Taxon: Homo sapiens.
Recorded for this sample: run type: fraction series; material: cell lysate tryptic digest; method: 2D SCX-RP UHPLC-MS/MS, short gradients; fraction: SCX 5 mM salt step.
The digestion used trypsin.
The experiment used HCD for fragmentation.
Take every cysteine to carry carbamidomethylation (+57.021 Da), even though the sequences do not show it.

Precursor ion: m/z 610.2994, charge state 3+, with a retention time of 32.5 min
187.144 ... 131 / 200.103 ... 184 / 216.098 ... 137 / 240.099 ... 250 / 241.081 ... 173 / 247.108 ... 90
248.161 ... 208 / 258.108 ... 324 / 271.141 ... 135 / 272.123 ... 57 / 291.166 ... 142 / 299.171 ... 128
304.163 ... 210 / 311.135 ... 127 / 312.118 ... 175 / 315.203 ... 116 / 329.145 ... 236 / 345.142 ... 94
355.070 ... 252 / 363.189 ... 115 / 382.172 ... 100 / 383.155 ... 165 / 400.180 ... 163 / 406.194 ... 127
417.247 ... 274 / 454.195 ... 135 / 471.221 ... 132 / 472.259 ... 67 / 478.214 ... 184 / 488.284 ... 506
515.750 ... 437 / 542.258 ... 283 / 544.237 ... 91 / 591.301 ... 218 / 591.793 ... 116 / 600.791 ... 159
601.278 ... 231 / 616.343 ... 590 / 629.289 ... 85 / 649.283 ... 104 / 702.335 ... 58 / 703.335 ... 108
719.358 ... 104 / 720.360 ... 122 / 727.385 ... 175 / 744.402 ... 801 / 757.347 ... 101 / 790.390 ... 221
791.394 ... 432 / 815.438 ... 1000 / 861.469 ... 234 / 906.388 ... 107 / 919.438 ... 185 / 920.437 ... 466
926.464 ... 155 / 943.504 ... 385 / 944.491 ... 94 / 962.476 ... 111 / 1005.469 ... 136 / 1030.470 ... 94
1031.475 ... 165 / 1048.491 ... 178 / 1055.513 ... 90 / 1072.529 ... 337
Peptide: AAQEAASQEQAQQALER, probability 0.99
Modifications: none
Chemical formula: C73H121N25O30
Explained intensity: 54%
Bond coverage: 13 of 16
Protein match: Peroxynitrite isomerase THAP4 (THAP4, Q8WY91)
Precursor neutral mass: 1827.876 Da
Stretches of unproven order: A1-Q3, E16-R17
Peak assignments: 200.103 internal-AQ; 216.098 internal-SQ; 240.099 internal-QE-H2O; 258.108 internal-QE; 271.141 b3; 272.123 internal-EAA; 304.163 y2; 311.135 internal-AQE-H2O; 329.145 internal-AQE; 345.142 internal-SQE; 382.172 b4-H2O; 383.155 b4-NH3; 400.180 b4; 417.247 y3; 454.195 b5-NH3; 471.221 b5; 472.259 y8++; 488.284 y4; 542.258 b6; 591.793 y10-H2O++; 616.343 y5; 629.289 b7; 744.402 y6; 757.347 b8; 815.438 y7; 926.464 y8-NH3; 943.504 y8; 1055.513 y9-NH3; 1072.529 y9
Likely also present: GLQEAQLDDTK (2+, m/z 609.31): 248.161 y2; 299.171 b3; 363.189 y3; 478.214 y4; 591.301 y5; 719.358 y6; 919.438 y8